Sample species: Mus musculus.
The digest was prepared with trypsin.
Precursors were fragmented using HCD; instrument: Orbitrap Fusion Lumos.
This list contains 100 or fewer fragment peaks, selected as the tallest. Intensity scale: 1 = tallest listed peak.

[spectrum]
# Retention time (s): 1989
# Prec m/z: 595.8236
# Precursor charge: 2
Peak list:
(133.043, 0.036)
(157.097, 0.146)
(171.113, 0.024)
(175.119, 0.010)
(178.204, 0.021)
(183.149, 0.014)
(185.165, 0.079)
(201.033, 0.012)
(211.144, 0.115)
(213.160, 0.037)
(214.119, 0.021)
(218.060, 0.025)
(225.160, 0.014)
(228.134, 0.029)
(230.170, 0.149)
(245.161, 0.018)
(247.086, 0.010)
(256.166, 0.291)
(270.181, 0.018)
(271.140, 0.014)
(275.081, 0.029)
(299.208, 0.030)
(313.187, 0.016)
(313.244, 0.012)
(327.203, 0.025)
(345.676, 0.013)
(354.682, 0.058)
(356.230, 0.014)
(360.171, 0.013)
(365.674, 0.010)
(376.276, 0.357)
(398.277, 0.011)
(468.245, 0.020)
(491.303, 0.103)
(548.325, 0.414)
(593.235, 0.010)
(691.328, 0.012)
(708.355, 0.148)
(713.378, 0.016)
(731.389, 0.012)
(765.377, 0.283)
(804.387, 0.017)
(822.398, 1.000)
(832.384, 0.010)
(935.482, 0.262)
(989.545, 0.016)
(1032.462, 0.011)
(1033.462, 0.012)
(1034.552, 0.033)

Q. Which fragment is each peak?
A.
376.276,y1 +K[TMT6plex]
491.303,y2 +D
548.325,y3 +G
708.355,y4 +C[Carbamidomethyl]
765.377,y5 +G
822.398,y6 +G
935.482,y7 +L
468.245,y7 2+
1034.552,y8 +V
157.097,b2 +GV
256.166,b3 +V
691.328,y4-NH3
804.387,y6-H2O
171.113,int. LG
185.165,int. VL-CO
213.160,int. VL
218.060,int. GC[Carbamidomethyl]
228.134,int. LGG
270.181,int. VLG
275.081,int. GGC[Carbamidomethyl]
327.203,int. VLGG
133.043,Imm-C(cam)
230.170,tag ion

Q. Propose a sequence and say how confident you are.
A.
1) GVVLGGC[Carbamidomethyl]GDK[TMT6plex] | 0.99

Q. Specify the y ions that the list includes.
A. y1, y2, y3, y4, y5, y6, y7 and y8.